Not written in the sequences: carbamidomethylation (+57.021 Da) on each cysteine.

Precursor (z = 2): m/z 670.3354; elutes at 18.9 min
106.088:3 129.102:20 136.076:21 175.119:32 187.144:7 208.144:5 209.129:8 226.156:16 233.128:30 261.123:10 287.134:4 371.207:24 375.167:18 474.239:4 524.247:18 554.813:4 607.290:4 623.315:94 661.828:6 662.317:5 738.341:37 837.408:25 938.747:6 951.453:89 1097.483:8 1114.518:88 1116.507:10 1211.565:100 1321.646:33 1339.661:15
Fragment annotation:
* 136.08 = imm. Y
* 175.12 = y1+
* 208.14 = b2-H2O+
* 209.13 = b2-NH3+
* 226.16 = b2+
* 233.13 = int. PY-CO
* 261.12 = int. PY
* 287.13 = y2-NH3+
* 371.21 = b3-H2O+
* 375.17 = int. PYN
* 524.25 = y4+
* 623.32 = y5+
* 661.83 = precursor-NH3++
* 738.34 = y6+
* 837.41 = y7+
* 951.45 = y8+
* 1097.48 = y9-NH3+
* 1114.52 = y9+
* 1211.57 = y10+
* 1339.66 = precursor+
Suggested sequence: KPYNVDVGYER - high, 99%
Mods: none
Elemental formula: C60H90N16O19
Error: -0.4 ppm
Explained intensity: 87%
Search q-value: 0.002
Protein: Actinrelated protein 3, putative (ACA1_396540, L8HDK5)
Protein positions: 274-284
Taxon: Acanthamoeba castellanii
Precursor neutral mass: 1338.656 Da
Order not fixed by the main ion series: G8-E10

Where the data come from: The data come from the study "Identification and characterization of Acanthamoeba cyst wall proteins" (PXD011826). Organism of origin: Acanthamoeba castellanii str. Neff. Recorded for this sample: strain: Neff; material: purified mature cyst walls. Proteolysis: trypsin.